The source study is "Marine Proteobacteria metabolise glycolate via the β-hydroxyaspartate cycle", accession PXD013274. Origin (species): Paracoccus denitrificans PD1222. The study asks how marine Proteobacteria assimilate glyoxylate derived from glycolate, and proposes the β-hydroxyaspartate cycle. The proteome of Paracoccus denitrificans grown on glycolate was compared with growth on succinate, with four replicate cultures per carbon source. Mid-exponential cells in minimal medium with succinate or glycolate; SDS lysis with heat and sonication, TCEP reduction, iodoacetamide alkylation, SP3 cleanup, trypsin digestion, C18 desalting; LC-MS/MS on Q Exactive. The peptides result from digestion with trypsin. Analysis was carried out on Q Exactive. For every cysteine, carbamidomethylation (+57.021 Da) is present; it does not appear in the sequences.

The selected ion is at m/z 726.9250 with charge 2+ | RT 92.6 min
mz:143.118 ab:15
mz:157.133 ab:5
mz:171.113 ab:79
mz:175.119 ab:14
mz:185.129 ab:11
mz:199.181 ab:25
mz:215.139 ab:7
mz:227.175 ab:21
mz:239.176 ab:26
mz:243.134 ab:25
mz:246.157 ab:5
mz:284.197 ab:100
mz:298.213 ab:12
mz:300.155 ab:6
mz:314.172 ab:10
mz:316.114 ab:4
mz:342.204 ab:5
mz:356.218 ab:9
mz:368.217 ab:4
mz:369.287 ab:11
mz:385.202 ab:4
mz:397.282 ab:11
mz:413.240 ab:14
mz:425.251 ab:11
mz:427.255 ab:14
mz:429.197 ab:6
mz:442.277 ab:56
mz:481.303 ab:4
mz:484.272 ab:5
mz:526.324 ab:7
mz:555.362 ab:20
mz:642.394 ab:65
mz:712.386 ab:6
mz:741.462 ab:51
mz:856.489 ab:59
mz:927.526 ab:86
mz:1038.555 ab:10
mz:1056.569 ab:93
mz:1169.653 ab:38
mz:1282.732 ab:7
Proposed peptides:
#1 VALLEADVSLPVAR - firm
Modified residues: none | Molecular formula: C65H113N17O20 | Share of listed intensity explained: 93% | Cleavages seen: 11 of 13 | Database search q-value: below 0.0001 | Taxon: Paracoccus denitrificans | Precursor neutral mass: 1451.835 Da | Residues the ladder does not order: V1-A2, P11-V12
Labelled peaks: {"143.118": "a2", "157.133": "AL-28 internal", "171.113": "b2", "175.119": "y1", "185.129": "AL internal", "199.181": "LL-28 internal", "215.139": "LE-28 internal", "227.175": "LL internal", "243.134": "LE internal", "246.157": "y2", "284.197": "b3", "298.213": "ALL internal", "314.172": "LEA internal", "316.114": "EAD internal", "356.218": "LLE internal", "369.287": "a4", "397.282": "b4", "425.251": "y4-17", "427.255": "ALLE internal", "429.197": "LEAD internal", "442.277": "y4", "526.324": "b5", "555.362": "y5", "642.394": "y6", "712.386": "b7", "741.462": "y7", "856.489": "y8", "927.526": "y9", "1038.555": "y10-18", "1056.569": "y10", "1169.653": "y11", "1282.732": "y12"}